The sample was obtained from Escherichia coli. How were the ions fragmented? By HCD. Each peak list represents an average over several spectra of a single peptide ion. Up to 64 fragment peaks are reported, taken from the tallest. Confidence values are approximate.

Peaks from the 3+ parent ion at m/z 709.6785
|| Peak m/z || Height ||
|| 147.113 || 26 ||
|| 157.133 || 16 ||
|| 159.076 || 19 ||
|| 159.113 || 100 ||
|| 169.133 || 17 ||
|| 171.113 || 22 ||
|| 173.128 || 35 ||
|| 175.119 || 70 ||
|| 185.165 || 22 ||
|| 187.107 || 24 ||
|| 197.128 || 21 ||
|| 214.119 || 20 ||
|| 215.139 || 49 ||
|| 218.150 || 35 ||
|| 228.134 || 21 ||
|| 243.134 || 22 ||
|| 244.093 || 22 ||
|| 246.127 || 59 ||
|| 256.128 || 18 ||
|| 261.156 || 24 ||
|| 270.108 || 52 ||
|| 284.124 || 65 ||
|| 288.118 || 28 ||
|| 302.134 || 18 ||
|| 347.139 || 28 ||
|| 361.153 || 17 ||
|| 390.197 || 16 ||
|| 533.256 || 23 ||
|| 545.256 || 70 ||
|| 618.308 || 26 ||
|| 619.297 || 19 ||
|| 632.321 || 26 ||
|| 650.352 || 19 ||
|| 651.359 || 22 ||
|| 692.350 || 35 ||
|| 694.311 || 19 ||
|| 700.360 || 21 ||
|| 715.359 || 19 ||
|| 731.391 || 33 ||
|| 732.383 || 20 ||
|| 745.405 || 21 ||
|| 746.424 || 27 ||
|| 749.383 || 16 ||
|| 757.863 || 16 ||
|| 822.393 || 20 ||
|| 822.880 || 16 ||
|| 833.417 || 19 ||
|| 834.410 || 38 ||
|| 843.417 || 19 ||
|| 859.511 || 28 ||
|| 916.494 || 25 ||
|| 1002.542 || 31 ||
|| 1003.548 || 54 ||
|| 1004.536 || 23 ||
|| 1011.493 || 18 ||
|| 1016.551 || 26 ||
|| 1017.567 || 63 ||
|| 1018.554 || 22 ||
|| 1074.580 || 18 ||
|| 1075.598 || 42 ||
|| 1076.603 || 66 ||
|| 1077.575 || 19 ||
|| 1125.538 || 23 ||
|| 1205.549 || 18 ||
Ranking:
1) SVC(cam)ISINEVVC(pam)HGIPDDAK [probable, 90%]
Mods: carbamidomethylation on C3 and propionamide on C11
Calculated monoisotopic mass: 2126.0136 Da
Backbone bonds with an ion: 8 of 18
Species: Escherichia coli
Peak labels:
ion	m/z
a2	159.113
y5	545.256
y15^2	834.410
y2	218.150
b3	347.139
y1	147.113
b2	187.107
y10	1125.538
y7	715.359
y18-18^2	1011.493
C(cam)IS internal	361.153